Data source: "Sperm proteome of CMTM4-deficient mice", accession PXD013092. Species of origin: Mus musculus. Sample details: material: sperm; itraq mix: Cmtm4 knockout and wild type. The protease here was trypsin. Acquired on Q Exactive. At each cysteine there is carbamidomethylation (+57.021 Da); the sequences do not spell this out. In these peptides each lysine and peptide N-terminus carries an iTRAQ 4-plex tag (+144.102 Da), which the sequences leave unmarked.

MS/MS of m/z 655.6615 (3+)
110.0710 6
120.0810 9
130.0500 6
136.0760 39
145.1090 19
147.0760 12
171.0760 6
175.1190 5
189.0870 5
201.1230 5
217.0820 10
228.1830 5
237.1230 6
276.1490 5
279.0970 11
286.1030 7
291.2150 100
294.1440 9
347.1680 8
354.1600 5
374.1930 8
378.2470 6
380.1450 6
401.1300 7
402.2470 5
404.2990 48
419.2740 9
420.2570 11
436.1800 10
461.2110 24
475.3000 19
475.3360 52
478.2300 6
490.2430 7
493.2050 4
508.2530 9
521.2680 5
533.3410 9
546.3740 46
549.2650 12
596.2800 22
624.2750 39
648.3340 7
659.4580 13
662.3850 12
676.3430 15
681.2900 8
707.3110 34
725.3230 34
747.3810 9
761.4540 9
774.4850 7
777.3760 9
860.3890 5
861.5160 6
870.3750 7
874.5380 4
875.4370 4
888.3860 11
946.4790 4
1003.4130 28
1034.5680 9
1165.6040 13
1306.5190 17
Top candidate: SDGGYTYDTSDLAAIK [secure]
Modified residues: only the fixed ones
Calculated mass: 1963.9618 Da
Matched intensity: 66%
Cleavages seen: 14 of 15
From protein: Arginine--tRNA ligase, cytoplasmic (Rars1, Q9D0I9)
Protein's organism: Mus musculus
Observed mass: 1963.963 Da
Peaks accounted for:
y1 291.2150
y3 475.3360
y2 404.2990
y4 546.3740
Imm-Y 136.0760
b5 624.2750
b6 725.3230
b6-H2O 707.3110
b8 1003.4130
b4 461.2110
a5 596.2800
whole tag 145.1090
b11 1306.5190
y5 659.4580
int(YD) 279.0970
b7 888.3860
int(DT) 217.0820
b2 347.1680
y6 774.4850
b7-H2O 870.3750
int(TS-H2O) 171.0760
y7 861.5160
int(TYD) 380.1450
y13 3+ 521.2680
int(TS) 189.0870
a7 860.3890